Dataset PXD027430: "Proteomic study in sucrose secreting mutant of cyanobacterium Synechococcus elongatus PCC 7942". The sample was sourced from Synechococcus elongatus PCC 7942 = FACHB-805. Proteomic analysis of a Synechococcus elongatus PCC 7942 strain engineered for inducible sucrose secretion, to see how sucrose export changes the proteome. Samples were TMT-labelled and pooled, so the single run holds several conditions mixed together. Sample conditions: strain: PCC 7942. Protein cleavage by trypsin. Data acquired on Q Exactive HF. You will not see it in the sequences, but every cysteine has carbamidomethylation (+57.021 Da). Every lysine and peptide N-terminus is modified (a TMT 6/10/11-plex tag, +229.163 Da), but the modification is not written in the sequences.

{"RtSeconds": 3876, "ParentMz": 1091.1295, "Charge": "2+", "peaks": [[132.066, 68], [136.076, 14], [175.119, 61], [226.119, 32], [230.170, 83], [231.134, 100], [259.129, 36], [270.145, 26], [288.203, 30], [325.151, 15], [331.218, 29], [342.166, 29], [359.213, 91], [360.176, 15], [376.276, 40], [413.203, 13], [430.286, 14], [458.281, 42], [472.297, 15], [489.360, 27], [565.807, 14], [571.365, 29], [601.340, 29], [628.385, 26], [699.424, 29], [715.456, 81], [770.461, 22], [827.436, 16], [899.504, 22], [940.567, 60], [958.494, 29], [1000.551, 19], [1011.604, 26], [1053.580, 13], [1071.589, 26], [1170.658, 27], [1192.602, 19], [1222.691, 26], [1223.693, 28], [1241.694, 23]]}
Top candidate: EVLGAAETAVAPQPELK, probability 99%
Formula: C92[13C]8H167N21[15N]2O30
Monoisotopic mass: 2180.2458 Da
Mass error: -0.6 ppm
Matched intensity: 59%
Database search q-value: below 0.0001
Protein: Methyl-accepting chemotaxis sensory transducer (Synpcc7942_1015, Q31PH4)
Neutral mass: 2180.244 Da
Ion assignments:
internal-PQ	226.12
intact tag	230.17
a1	331.22
b1	359.21
y1	376.28
a2	430.29
b2	458.28
y2	489.36
b3	571.37
b4	628.39
b5	699.42
y4	715.46
b6	770.46
b7	899.50
y6	940.57
b8	1000.55
y7	1011.60
b9-H2O	1053.58
b9	1071.59
b10	1170.66
b11-H2O	1223.69
b11	1241.69